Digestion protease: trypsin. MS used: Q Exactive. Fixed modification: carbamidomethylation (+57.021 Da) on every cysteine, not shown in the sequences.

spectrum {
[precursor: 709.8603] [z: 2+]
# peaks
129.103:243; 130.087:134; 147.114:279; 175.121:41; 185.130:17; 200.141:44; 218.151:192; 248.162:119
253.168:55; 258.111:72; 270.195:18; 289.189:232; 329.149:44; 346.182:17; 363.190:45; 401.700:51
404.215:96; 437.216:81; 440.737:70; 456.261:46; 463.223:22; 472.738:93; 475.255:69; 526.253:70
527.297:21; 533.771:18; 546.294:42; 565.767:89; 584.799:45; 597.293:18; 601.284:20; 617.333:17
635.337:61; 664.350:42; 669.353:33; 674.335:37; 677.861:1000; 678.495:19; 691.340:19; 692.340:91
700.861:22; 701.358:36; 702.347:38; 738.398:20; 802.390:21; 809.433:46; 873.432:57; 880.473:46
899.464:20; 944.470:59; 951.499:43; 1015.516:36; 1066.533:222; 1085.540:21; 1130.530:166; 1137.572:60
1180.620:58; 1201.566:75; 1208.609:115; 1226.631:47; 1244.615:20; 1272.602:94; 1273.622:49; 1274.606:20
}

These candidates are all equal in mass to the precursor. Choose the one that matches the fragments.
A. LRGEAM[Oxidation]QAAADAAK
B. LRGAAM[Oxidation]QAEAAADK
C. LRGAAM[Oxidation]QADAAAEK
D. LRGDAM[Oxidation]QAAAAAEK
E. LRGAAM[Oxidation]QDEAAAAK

Best fit: A

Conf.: near certain, 99%
Labelled peaks: 147.114 y(1) | 218.151 y(2) | 289.189 y(3) | 404.215 y(4) | 475.255 y(5) | 546.294 y(6) | 617.333 y(7) | 270.195 b(2) | 456.261 b(4) | 527.297 b(5) | 674.335 b(6) | 802.390 b(7) | 401.700 b(7)++ | 873.432 b(8) | 437.216 b(8)++ | 944.470 b(9) | 472.738 b(9)++ | 1015.516 b(10) | 1130.530 b(11) | 565.767 b(11)++ | 1201.566 b(12) | 601.284 b(12)++ | 1272.602 b(13) | 129.103 y(1)-H2O | 130.087 y(1)-NH3 | 200.141 y(2)-H2O | 899.464 y(10)-CH4SO | 253.168 b(2)-NH3 | 738.398 b(7)-CH4SO | 809.433 b(8)-CH4SO | 880.473 b(9)-CH4SO | 1066.533 b(11)-CH4SO | 1137.572 b(12)-CH4SO | 1208.609 b(13)-CH4SO | 1244.615 a(13) | 677.861 prec-CH4SO++ | 700.861 prec-H2O++ | 701.358 prec-NH3++ | 258.111 GEA internal | 329.149 AAAD internal